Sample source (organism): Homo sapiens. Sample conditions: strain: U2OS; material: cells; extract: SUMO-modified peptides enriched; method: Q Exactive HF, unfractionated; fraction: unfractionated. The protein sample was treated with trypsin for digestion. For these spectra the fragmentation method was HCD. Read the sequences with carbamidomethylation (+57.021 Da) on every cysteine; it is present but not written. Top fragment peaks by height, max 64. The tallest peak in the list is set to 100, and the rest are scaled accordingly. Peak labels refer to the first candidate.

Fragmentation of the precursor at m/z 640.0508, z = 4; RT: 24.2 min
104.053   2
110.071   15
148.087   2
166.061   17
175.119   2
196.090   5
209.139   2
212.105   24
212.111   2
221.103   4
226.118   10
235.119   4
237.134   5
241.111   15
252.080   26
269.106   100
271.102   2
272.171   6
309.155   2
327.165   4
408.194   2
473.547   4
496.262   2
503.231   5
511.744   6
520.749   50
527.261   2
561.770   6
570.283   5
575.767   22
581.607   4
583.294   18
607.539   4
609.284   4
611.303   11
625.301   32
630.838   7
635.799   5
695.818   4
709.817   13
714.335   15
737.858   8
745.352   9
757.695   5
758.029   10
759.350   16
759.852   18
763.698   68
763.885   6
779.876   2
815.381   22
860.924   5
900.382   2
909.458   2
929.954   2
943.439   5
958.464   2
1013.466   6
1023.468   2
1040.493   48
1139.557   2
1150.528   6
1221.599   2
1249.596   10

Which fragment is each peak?
y1 +R (175.12); y2 +P (272.17); y4 +SH (496.26); y5 +S (583.29); y6 +M (714.34); y7 +T (815.38); y7^2 (408.19); y8 +Q (943.44); y9 +P (1040.49); y9^2 (520.75); y10 +V (1139.56); y10^2 (570.28); y13^2 +HIH (763.89); y15^2 +GH (860.92); y20^3 (763.70); b2 +MH (269.11); b12^2 (709.82); b12^3 (473.55); b13^2 +V (759.35); b15^3 +PQ (581.61); y9-NH3 (1023.47); y9-H2O^2 (511.74); y10-NH3^2 (561.77); a2 (241.11); parent-NH3^4 (635.80); internal HV-CO (209.14); internal PN (212.11); internal PQ (226.12); internal HP (235.12); internal HV (237.13); internal PQT-H2O (309.16); internal PQT (327.17); imm. M (104.05); imm. H (110.07); b13^2 M+1 (759.85)

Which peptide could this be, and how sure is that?
MHPNYGHGHHIHVPQTMSSHPR (99%)